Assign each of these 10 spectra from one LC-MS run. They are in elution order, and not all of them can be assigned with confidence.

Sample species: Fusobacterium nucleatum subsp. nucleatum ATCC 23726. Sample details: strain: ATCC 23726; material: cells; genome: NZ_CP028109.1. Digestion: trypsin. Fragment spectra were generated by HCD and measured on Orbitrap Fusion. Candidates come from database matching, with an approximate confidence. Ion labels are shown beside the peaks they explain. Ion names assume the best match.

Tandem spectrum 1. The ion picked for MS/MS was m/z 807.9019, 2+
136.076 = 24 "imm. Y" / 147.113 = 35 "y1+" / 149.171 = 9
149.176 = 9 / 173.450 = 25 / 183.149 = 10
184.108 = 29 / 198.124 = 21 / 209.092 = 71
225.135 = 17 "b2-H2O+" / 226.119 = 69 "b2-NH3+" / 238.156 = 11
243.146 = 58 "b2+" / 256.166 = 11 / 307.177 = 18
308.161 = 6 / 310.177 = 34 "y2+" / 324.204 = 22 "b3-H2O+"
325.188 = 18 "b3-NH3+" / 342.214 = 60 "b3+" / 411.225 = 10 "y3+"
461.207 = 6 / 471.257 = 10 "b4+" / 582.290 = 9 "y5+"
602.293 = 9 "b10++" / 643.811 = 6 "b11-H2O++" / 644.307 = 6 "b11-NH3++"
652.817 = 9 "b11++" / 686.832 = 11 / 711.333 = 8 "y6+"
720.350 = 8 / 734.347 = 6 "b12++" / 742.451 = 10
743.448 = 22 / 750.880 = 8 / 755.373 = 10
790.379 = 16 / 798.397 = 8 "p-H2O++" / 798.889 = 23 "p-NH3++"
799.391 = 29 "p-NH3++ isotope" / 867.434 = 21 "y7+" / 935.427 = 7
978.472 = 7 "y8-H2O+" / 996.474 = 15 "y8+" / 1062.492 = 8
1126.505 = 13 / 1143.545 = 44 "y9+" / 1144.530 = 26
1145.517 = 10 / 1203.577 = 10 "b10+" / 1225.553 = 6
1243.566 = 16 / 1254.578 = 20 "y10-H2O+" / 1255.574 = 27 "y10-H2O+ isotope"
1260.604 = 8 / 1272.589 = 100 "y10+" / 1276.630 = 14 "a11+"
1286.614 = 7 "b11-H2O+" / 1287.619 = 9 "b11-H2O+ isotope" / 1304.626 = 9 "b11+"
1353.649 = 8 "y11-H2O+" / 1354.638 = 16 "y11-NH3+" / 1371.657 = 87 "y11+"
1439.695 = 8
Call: NKVEFEREGNTYK with an M+1 precursor (99%)
PTMs: none | Monoisotopic mass: 1612.7845 Da | Matched intensity: 68% | Order not shown by the fragments: N1-K2, G9-N10

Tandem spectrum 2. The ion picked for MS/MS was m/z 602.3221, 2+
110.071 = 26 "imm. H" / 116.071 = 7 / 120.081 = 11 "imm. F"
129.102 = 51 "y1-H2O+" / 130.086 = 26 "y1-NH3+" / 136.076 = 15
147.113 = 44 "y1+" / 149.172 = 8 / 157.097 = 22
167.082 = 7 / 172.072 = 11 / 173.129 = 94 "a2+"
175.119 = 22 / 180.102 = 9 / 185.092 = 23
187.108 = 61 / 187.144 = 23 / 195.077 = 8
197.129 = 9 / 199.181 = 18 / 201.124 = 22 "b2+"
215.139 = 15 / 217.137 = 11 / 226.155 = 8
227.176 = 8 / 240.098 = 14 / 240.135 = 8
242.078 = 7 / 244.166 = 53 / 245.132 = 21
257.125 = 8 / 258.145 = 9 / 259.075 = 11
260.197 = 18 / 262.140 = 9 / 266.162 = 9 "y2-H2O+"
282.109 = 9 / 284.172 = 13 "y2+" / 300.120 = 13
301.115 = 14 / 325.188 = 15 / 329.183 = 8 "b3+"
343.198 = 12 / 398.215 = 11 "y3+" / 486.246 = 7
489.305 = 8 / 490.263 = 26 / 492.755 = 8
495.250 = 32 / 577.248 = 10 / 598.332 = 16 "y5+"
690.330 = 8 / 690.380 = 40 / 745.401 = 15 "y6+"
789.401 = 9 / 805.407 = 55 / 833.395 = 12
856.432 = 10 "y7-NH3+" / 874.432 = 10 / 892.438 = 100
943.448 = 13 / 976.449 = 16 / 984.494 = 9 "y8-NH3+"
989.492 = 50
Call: SIQQFSLNHK with an M+2 precursor (98%)
PTMs: none | Monoisotopic mass: 1200.6251 Da | Matched intensity: 29% | Order not shown by the fragments: S1-I2, S6-L7

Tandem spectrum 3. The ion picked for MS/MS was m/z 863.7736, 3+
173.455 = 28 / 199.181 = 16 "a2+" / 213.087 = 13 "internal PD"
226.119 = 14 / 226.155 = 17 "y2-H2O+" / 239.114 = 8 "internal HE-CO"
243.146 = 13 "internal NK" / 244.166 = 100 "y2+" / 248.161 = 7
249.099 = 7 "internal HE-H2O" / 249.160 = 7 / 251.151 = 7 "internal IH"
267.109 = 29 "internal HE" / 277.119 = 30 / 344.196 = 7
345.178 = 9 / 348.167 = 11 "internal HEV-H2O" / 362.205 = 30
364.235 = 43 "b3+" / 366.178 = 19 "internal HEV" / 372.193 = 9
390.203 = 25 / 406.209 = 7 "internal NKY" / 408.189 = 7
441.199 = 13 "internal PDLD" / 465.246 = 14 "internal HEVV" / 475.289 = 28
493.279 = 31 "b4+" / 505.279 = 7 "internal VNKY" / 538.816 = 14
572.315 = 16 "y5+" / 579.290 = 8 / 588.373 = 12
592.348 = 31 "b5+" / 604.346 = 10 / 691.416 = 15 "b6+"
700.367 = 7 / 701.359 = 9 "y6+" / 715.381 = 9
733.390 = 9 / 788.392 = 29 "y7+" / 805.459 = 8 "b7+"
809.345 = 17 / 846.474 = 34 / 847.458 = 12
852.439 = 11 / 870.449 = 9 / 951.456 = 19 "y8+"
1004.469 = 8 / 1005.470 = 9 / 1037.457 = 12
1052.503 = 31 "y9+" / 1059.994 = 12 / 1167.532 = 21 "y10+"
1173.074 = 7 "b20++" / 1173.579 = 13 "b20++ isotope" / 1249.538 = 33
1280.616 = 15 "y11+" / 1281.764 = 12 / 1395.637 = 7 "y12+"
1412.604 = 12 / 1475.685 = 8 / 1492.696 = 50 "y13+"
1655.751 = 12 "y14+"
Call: IIHEVVNKYPDLDTYSEGRDPK with an M+1 precursor (99%)
PTMs: none | Monoisotopic mass: 2587.2918 Da | Matched intensity: 58% | Order not shown by the fragments: I1-H3, G18-D20, P21-K22

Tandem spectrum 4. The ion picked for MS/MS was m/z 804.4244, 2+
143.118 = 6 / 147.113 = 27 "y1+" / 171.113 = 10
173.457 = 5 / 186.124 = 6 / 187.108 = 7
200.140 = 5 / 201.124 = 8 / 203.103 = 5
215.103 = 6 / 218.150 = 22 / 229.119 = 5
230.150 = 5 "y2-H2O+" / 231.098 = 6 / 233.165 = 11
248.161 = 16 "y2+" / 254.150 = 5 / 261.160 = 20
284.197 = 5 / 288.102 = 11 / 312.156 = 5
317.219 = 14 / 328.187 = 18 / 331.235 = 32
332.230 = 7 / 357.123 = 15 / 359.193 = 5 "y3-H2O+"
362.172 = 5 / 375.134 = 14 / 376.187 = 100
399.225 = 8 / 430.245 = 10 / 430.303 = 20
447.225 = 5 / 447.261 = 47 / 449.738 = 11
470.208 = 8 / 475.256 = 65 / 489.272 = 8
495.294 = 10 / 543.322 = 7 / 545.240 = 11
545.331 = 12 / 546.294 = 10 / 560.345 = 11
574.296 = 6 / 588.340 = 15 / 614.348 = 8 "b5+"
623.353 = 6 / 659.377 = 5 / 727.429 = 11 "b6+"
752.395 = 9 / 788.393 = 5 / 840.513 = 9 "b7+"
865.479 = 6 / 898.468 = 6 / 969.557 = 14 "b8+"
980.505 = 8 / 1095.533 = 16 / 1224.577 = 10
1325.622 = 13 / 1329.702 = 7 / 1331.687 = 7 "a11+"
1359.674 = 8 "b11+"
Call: MRVQVILEC[Carbamidomethyl]TETK with an M+1 precursor (85%) / something unlisted (15%)
PTMs: carbamidomethylation on C9 | Monoisotopic mass: 1605.8218 Da | Matched intensity: 13% | Order not shown by the fragments: M1-V5, C9-E11

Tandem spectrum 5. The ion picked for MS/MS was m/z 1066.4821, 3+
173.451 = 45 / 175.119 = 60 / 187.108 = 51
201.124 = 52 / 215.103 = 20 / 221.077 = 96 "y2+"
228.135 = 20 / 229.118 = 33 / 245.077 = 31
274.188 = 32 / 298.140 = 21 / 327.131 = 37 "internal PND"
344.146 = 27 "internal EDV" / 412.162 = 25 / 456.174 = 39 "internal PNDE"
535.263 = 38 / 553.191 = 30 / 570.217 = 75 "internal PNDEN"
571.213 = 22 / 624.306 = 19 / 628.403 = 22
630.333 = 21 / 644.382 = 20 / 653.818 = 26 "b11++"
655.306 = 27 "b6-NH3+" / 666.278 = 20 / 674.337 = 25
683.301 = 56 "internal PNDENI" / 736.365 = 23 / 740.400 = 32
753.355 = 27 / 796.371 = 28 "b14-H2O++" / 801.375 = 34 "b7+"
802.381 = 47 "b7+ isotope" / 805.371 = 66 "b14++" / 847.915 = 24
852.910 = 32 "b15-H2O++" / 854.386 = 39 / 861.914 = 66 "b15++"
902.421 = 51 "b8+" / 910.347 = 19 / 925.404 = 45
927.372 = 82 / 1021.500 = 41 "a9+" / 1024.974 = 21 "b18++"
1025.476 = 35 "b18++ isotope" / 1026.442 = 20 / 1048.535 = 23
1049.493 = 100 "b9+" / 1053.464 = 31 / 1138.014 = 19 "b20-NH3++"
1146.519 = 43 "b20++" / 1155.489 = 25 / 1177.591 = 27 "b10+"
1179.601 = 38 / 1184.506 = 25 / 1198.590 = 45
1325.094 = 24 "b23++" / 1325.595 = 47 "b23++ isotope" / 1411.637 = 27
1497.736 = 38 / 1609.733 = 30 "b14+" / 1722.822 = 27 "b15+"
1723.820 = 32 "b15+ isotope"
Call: EGVRETETFKETSDIPNDENIEDVEVSD with an M+1 precursor (90%)
PTMs: none | Monoisotopic mass: 3195.4215 Da | Matched intensity: 50% | Order not shown by the fragments: E1-E7, T12-D14, P16-D18, E19-N20, I21-D23, V24-V26, S27-D28

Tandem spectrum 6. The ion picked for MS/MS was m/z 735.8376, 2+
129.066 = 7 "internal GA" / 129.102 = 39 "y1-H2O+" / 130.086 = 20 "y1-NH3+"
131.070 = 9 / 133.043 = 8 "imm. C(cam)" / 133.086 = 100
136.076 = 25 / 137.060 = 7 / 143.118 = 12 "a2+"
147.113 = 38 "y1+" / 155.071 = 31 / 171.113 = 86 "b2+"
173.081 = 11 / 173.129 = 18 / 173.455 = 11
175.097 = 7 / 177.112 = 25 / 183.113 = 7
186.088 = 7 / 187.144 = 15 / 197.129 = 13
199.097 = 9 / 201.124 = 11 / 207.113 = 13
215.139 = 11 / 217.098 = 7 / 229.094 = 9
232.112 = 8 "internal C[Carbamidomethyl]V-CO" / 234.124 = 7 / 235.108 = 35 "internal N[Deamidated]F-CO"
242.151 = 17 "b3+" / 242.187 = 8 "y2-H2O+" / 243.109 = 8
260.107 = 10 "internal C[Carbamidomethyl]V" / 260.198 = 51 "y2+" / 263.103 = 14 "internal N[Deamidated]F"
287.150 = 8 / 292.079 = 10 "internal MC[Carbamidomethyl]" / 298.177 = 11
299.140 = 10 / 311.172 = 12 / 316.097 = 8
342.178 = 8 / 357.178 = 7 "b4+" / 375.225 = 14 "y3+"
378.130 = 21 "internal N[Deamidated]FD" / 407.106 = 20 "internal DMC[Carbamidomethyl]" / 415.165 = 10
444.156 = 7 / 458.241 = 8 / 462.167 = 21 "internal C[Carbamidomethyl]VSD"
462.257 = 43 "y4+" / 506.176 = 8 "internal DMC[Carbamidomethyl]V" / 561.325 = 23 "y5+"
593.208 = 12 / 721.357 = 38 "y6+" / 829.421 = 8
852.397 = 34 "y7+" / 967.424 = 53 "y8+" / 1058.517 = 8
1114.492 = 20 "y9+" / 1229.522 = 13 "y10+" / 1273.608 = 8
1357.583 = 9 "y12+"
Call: IGAN[Deamidated]FDMC[Carbamidomethyl]VSDIK (99%)
PTMs: deamidation on N4 and carbamidomethylation on C8 | Monoisotopic mass: 1469.6531 Da | Matched intensity: 59% | Order not shown by the fragments: none

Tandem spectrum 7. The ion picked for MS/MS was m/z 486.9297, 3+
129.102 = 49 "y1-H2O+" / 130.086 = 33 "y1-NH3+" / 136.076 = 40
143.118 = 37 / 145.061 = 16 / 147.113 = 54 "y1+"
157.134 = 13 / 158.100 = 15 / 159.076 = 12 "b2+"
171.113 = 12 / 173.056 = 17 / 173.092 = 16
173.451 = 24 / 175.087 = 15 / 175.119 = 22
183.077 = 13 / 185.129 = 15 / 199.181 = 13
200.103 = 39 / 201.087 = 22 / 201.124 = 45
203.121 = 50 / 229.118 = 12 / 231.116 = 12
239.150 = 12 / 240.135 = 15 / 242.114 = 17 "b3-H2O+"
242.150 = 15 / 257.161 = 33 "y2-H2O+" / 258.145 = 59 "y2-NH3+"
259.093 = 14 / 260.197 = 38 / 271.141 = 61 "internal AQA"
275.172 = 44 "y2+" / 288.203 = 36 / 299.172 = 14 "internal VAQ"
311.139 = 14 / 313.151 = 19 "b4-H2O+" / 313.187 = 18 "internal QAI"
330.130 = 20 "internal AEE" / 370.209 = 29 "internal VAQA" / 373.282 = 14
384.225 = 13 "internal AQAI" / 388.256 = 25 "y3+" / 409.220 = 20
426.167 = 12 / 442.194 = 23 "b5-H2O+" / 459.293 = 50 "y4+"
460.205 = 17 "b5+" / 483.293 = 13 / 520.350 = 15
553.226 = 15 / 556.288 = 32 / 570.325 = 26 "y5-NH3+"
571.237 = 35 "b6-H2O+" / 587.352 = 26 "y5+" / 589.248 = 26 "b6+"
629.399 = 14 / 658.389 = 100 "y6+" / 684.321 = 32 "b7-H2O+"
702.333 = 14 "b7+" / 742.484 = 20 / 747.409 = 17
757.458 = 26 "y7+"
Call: TGTAEELVAQAIQK (90%)
PTMs: none | Monoisotopic mass: 1457.7726 Da | Matched intensity: 53% | Order not shown by the fragments: T1-G2, T3-E5

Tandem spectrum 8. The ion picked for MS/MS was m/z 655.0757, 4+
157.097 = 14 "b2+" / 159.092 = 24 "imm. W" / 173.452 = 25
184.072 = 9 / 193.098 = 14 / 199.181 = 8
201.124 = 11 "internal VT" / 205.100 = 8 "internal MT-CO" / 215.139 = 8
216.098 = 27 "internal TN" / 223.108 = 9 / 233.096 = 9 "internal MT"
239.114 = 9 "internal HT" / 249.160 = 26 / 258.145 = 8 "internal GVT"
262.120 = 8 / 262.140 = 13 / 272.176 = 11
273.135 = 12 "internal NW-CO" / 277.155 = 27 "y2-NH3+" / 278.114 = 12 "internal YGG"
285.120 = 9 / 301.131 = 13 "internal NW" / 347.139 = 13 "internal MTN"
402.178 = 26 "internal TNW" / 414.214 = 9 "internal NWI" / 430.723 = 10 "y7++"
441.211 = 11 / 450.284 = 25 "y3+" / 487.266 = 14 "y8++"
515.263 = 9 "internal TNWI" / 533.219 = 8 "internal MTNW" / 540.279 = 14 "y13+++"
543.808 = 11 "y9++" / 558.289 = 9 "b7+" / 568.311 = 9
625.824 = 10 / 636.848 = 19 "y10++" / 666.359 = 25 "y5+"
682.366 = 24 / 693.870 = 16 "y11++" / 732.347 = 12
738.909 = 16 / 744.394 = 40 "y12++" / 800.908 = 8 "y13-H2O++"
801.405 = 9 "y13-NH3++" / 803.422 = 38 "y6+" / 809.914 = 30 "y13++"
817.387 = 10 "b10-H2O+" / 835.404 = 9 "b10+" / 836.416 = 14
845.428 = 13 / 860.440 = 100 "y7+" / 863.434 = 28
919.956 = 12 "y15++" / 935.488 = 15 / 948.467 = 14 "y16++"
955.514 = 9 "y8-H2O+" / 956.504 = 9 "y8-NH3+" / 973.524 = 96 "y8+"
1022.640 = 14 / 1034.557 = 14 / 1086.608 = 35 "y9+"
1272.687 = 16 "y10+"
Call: VGVTGGSYGGYMTNWIIGHTDRFK with an M+1 precursor (99%)
PTMs: none | Monoisotopic mass: 2615.2591 Da | Matched intensity: 72% | Order not shown by the fragments: V1-G2, V3-S7, T20-D21, R22-K24

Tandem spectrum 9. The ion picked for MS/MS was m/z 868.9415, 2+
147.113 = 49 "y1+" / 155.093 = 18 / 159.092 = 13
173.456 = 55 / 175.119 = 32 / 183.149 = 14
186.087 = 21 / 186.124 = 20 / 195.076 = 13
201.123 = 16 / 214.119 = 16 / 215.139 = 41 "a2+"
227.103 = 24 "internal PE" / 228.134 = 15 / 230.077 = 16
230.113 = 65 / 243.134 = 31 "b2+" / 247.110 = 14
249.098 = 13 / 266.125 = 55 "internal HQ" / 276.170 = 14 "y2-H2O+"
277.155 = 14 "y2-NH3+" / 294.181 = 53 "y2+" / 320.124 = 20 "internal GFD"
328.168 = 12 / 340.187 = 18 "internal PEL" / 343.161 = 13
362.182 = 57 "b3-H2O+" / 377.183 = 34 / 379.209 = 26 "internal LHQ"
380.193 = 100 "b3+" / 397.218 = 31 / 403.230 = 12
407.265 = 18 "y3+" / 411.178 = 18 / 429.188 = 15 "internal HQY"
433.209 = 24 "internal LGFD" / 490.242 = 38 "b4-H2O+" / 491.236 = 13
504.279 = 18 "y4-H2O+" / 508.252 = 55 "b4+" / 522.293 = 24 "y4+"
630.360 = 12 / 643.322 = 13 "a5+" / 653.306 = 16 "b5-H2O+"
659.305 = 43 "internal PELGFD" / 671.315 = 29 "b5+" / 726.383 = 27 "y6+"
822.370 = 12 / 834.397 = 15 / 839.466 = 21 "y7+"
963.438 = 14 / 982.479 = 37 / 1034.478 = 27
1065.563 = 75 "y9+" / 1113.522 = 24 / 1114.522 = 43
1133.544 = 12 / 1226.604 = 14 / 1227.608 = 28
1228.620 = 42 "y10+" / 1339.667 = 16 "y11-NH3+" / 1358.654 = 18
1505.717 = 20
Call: ELHQYPELGFDLFK with an M+1 precursor (99%)
PTMs: none | Monoisotopic mass: 1734.8617 Da | Matched intensity: 57% | Order not shown by the fragments: E1-L2, P6-E7, G9-F10

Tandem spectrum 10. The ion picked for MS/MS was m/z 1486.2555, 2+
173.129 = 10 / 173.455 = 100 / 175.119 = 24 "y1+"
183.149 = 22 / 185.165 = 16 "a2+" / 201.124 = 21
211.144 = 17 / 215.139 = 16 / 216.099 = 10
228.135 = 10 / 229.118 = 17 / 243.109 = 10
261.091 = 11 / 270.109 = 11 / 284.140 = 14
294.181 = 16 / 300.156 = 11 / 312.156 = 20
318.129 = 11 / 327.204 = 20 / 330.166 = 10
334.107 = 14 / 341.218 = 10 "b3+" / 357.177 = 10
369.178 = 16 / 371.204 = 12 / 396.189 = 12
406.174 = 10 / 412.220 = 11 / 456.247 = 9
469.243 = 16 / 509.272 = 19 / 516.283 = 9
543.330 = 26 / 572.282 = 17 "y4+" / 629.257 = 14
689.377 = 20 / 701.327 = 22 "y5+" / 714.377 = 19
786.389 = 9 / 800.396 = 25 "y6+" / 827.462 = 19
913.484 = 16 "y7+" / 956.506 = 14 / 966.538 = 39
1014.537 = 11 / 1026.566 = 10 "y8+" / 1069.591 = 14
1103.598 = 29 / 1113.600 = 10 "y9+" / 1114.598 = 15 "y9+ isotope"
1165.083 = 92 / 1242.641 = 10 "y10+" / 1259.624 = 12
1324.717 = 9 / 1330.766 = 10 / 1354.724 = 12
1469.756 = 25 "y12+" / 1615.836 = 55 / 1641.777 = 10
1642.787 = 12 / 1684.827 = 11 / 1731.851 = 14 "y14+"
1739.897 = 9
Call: VLQNPTKDDLDFDLNESLIVEFYSR with an M+1 precursor (65%) / VLQN[Deamidated]PTKDDLDFDLNESLIVEFYSR (20%)